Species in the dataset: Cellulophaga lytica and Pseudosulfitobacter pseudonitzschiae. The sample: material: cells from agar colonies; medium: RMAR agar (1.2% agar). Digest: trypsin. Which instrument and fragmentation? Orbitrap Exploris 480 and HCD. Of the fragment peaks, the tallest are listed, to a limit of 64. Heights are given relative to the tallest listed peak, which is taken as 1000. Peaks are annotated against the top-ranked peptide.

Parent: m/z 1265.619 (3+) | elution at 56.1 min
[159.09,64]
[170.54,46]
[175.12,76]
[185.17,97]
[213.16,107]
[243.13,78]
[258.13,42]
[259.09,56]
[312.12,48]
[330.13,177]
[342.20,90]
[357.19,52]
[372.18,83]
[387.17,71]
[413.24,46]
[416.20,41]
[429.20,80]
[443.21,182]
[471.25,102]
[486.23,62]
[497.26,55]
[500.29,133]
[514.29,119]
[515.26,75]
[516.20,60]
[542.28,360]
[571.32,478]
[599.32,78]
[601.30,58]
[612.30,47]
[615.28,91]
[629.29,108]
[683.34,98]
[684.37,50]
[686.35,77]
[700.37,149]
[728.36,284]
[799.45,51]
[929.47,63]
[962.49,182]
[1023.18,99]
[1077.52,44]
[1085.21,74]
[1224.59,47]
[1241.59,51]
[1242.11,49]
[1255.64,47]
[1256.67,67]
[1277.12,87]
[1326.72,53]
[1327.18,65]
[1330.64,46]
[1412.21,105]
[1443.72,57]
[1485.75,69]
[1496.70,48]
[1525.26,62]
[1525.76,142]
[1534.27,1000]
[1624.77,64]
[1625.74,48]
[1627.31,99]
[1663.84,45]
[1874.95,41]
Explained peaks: 175.12 y1 +R | 500.29 y4 +PVE | 571.32 y5 +A | 686.35 y6 +D | 962.49 y8 +YL | 1077.52 y9 +D | 1224.59 y10 +F | 1496.70 y13 +SNA | 1624.77 y14 +Q | 1241.59 y21^2 | 1277.12 y22^2 +A | 1412.21 y25^2 +GNV | 1534.27 y27^2 +PF | 1627.31 y28^2 +W | 213.16 b2 +VL | 342.20 b3 +E | 471.25 b4 +E | 542.28 b5 +A | 728.36 b6 +W | 1525.26 y27-H2O^2 | 1525.76 b14-H2O | 1242.11 b22-NH3^2 | 185.17 a2 | 514.29 a5 | 700.37 a6 | 243.13 internal LE | 258.13 internal AW | 259.09 internal EE | 312.12 internal EEA-H2O | 330.13 internal EEA | 372.18 internal LEE | 387.17 internal EAW | 416.20 internal PFGN | 443.21 internal LEEA | 515.26 internal ITYH | 159.09 immonium W
Assignment: VLEEAWPFGNVATEITYHIQSNAFDYLDAPVER, probability 0.99
PTMs: none
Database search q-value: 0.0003
Protein: Pyruvate dehydrogenase (Acetyl-transferring) (Celly_1956, F0RD77)
Protein's organism: Cellulophaga lytica
Order not fixed by the main ion series: V1-L2, P7-F8, G9-V11, T13-I19, S21-A23, Y26-L27, P30-E32